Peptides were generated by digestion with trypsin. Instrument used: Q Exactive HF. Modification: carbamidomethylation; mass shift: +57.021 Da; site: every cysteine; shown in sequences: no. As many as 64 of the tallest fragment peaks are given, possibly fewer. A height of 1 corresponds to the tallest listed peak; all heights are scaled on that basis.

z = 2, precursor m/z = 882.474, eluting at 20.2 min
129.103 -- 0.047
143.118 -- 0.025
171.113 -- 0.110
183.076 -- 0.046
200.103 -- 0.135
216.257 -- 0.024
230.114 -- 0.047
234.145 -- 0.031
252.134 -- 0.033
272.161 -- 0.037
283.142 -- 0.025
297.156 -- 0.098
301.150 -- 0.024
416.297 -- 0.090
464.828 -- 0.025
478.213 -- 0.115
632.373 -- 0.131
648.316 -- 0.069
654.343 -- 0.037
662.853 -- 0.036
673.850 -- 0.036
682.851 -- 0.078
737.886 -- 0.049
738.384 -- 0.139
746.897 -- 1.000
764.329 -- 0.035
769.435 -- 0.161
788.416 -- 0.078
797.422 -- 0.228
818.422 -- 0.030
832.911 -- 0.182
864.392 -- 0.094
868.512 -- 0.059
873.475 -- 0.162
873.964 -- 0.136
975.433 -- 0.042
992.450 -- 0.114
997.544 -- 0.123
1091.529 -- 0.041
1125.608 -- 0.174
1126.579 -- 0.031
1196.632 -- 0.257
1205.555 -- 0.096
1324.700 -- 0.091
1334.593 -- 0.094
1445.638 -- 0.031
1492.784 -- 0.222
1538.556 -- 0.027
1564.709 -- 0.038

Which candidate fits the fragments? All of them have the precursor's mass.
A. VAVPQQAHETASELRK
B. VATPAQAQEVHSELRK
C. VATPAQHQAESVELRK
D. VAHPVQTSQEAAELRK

B, which is VATPAQAQEVHSELRK. Count the b and y ions that match: 4 for A, 14 for B, 9 for C and 3 for D.

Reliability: 0.99
Marked peaks: 416.297: y3 | 632.373: y5 | 769.435: y6 | 868.512: y7 | 997.544: y8 | 1125.608: y9 | 1196.632: y10 | 1324.700: y11 | 662.853: y11 2+ | 1492.784: y13 | 746.897: y13 2+ | 797.422: y14 2+ | 171.113: b2 | 272.161: b3 | 129.103: y1-H2O | 654.343: y11-NH3 2+ | 737.886: y13-H2O 2+ | 738.384: y13-NH3 2+ | 788.416: y14-H2O 2+ | 143.118: a2 | 873.475: precursor-H2O 2+ | 873.964: precursor-NH3 2+ | 200.103: AQ internal | 297.156: PAQ internal